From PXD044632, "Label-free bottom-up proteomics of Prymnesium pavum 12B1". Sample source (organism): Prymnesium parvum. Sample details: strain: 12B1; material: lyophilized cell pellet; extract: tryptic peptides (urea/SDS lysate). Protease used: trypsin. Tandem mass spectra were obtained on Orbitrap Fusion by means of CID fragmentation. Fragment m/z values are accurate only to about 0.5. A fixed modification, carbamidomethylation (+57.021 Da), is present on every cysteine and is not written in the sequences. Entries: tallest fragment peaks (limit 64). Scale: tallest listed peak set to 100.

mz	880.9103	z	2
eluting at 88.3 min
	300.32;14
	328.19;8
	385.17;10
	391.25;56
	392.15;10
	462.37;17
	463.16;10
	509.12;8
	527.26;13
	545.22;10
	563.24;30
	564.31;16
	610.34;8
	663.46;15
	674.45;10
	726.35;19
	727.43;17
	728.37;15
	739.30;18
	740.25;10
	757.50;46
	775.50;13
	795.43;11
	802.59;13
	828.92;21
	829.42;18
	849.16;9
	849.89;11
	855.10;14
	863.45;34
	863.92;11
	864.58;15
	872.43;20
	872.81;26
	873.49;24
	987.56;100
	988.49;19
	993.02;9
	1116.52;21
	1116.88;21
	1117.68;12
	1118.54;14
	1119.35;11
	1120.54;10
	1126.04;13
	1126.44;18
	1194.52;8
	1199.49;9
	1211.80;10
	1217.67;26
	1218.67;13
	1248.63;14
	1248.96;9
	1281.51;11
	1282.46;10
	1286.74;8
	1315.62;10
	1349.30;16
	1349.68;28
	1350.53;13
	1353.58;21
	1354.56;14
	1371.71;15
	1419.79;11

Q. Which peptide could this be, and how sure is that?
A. IGEITENMFYTAPM[+15.9949]K, probability 99%

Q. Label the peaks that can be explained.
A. 987.56 is y8-NH3; 391.25 is y3; 757.50 is b7; 563.24 is y5; 873.49 is y7; 1353.58 is b12-NH3; 726.35 is y6; 988.49 is y8-NH3 iso1; 739.30 is b7-H2O; 462.37 is y4; 1354.56 is b12-NH3 iso1; 1118.54 is y9; 300.32 is b3; 1119.35 is y9 iso1; 1281.51 is b11-H2O; 385.17 is a4; 740.25 is b7-H2O iso1; 1282.46 is b11-H2O iso1; 392.15 is y3 iso1

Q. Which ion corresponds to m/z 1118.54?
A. The peak at m/z 1118.54 comes from y9, that is, the last 9 residues (NMFYTAPMK), charge 1+.

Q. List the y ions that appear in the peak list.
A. y3, y4, y5, y6, y7 and y9.

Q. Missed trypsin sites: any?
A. No missed sites.

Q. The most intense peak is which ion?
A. m/z 987.56 represents y8-NH3, namely the last 8 residues (MFYTAPMK), charge 1+ after loss of ammonia.